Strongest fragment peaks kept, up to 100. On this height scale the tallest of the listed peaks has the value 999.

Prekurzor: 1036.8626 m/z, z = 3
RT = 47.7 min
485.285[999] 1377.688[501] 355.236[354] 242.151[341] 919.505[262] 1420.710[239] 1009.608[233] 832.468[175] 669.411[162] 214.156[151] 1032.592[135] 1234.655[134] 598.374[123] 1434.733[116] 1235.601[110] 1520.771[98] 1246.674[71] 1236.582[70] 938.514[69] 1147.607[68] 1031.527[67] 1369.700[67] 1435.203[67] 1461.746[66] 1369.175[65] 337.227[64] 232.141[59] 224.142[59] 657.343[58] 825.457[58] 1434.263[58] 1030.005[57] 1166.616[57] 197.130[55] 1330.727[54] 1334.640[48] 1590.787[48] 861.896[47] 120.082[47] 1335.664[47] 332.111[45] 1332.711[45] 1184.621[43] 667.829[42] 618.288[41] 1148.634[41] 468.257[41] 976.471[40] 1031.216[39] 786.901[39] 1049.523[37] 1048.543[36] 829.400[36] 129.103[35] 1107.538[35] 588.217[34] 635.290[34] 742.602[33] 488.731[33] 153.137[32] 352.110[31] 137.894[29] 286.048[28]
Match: QLIPGDRFQQFMQVGESDLSYAIPGVGR
Confidence in the match: probable
Modifications: none; Elemental formula: C138H214N38O42S; Monoisotopic mass: 3107.5499 Da; Share of listed intensity explained: 67%; Neutral mass: 3107.566 Da
Peak labels: F immonium 120.082; a(2) 214.156; b(2)-H2O 224.142; y(2) 232.141; b(2) 242.151; int. ESD 332.111; b(3)-H2O 337.227; b(3) 355.236; y(5)-NH3 468.257; y(5) 485.285; y(6) 598.374; b(11)-NH3^2+ 657.343; y(7) 669.411; b(13)-NH3^2+ 786.901; y(8) 832.468; y(9) 919.505; b(18)-H2O^2+ 1030.005; y(10) 1032.592; y(11) 1147.607; b(10)-NH3 1166.616; y(12) 1234.655; y(25)-NH3^2+ 1369.175; y(25)^2+ 1377.688; y(14) 1420.710; b(12) 1461.746

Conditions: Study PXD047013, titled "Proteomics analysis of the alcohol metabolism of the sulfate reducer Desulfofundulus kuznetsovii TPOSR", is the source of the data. The sample was obtained from Desulfofundulus sp. TPOSR. Recorded for this sample: strain: TPOSR (DSM 110707); genome: GCF_011393055.1; material: cells; treatment: lactate (20 mM) as electron donor; time: mid-exponential phase. The peptides result from digestion with trypsin. Fragmentation was carried out by HCD, with Orbitrap Exploris 480 as the instrument.